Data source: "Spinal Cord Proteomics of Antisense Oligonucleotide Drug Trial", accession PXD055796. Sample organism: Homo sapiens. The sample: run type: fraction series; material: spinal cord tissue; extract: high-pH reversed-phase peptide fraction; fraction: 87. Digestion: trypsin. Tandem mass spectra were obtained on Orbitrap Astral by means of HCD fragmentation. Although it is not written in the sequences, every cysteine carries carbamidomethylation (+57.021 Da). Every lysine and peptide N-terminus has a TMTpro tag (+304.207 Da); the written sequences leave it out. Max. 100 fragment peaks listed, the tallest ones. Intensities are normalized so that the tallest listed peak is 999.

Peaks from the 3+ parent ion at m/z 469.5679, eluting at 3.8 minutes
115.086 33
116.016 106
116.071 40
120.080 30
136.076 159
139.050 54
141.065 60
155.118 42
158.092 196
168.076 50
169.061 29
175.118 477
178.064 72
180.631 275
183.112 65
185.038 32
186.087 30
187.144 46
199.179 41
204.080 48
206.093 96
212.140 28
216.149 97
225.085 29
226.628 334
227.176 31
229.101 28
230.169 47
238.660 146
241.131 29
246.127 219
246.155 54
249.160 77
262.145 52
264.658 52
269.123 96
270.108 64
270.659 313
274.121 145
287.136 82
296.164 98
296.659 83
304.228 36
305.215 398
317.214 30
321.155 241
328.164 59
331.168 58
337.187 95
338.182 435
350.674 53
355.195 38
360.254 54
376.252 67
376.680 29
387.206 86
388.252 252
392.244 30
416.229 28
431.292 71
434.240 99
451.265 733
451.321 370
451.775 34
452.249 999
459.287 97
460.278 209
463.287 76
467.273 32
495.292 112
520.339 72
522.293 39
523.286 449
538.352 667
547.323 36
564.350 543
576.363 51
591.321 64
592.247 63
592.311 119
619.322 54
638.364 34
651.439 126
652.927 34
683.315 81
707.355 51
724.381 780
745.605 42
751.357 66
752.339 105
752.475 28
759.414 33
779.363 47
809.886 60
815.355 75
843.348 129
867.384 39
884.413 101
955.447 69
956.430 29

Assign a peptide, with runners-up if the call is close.
M(+15.99)ACCLLYR
Confidence: 99%
Not ruled out: none

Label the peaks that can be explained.
452.249 b1 | 724.381 y5 | 451.265 y3 | 564.350 y4 | 175.118 y1 | 523.286 b2 | 338.182 y2 | 305.215 tag ion | 321.155 y2-NH3 | 246.127 CL-CO internal | 158.092 y1-NH3 | 136.076 immonium Y | 274.121 CL internal | 843.348 b4 | 495.292 a2 | 884.413 y6 | 434.240 y3-NH3 | 459.287 b2-CH4SO | 387.206 CLL internal | 683.315 b3 | 815.355 a4 | 955.447 y7 | 619.322 b3-CH4SO | 707.355 y5-NH3 | 199.179 LL-CO internal | 867.384 y6-NH3 | 547.323 y4-NH3 | 227.176 LL internal | 956.430 b5

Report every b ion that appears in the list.
b1, b2, b3, b4 and b5.